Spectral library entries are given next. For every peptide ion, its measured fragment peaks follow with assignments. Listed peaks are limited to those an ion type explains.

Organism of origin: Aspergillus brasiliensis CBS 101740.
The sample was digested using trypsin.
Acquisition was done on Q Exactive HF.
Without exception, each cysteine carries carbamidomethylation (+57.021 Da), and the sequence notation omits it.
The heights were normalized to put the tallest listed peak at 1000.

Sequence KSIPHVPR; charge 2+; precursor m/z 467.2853
[72.081, 119] = imm. V
[84.081, 659] = imm. K-17
[86.097, 115] = imm. L/I
[101.108, 96] = a(1)
[110.072, 61] = imm. H
[158.094, 40] = y(1)-17
[175.121, 50] = y(1)
[198.124, 77] = b(2)-18
[216.134, 48] = b(2)
[254.652, 89] = y(4)^2
[272.172, 77] = y(2)
[303.179, 352] = y(5)^2
[311.208, 90] = b(3)-18
[329.217, 89] = b(3)
[334.187, 41] = internal PHV
[371.240, 75] = y(3)
[508.304, 56] = y(4)
[605.351, 1000] = y(5)
[718.441, 69] = y(6)
[805.469, 206] = y(7)
P(correct): 99%

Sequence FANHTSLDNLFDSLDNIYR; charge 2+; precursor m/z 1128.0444
[175.119, 354] = y(1)
[252.109, 172] = internal NH
[442.220, 350] = a(4)
[451.273, 144] = y(3)
[470.214, 343] = b(4)
[553.255, 166] = b(5)-18
[554.239, 260] = b(5)-17
[565.310, 955] = y(4)
[571.259, 356] = b(5)
[640.281, 208] = b(6)-18
[880.451, 1000] = y(7)
[886.408, 301] = b(8)
[961.971, 222] = y(16)^2
[995.477, 331] = y(8)
[1113.529, 185] = b(10)
[1119.028, 399] = p-18^2
[1142.530, 381] = y(9)
[1255.619, 261] = y(10)
[1369.664, 576] = y(11)
[1484.696, 547] = y(12)
[1597.800, 232] = y(13)
[1684.833, 836] = y(14)
[1785.849, 656] = y(15)
P(correct): 99%